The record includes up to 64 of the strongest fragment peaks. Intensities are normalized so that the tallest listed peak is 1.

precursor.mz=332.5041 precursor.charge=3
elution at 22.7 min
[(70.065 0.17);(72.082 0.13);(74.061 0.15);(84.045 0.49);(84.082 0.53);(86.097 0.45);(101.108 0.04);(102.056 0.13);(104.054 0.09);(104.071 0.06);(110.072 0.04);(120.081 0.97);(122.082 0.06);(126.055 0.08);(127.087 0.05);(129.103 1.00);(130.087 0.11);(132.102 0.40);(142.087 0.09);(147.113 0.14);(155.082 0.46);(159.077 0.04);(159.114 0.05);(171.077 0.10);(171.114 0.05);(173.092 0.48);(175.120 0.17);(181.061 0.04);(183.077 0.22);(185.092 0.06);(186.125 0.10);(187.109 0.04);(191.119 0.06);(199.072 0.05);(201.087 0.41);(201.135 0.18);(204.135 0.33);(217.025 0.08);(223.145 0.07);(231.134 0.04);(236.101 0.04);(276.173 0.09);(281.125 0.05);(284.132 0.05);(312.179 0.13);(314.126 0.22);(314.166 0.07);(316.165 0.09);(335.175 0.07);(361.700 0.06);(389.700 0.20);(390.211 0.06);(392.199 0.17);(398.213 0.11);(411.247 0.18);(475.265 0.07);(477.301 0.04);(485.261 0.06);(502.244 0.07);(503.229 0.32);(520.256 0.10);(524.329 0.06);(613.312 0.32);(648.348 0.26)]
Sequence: EAFKQGMGK
Reliability: confident
Other candidates: nothing close
Modified residues: none
Elemental formula: C43H70N12O13S
Precursor mass error: -0.1 ppm
Intensity explained: 60%
From protein: E3 ubiquitin-protein ligase makorin-2 (MKRN2, Q9H000)
Measured neutral mass: 994.490 Da
Peak labels:
* 74.06 = y1++
* 84.05 = immonium E-H2O
* 84.08 = immonium K-NH3
* 101.11 = immonium K
* 102.06 = a1
* 104.05 = immonium M
* 120.08 = immonium F
* 129.10 = y1-H2O
* 130.09 = y1-NH3
* 147.11 = y1
* 173.09 = a2
* 183.08 = b2-H2O
* 186.13 = y2-H2O
* 187.11 = y2-NH3
* 201.09 = b2
* 204.14 = y2
* 316.17 = y6-NH3++
* 335.18 = y3
* 389.70 = y7-NH3++
* 392.20 = y4
* 398.21 = y7++
* 475.27 = int AFKQ
* 503.23 = y5-NH3
* 520.26 = y5
* 648.35 = y6

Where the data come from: Sample species: Homo sapiens. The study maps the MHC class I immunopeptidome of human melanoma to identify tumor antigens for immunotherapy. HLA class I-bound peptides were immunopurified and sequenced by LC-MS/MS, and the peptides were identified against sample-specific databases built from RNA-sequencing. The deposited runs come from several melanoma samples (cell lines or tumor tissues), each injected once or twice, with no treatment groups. Conditions of this sample: extract: MHC class I immunoprecipitated peptides. The peptides were analyzed without enzymatic digestion. Mass spectrometer: orbitrap.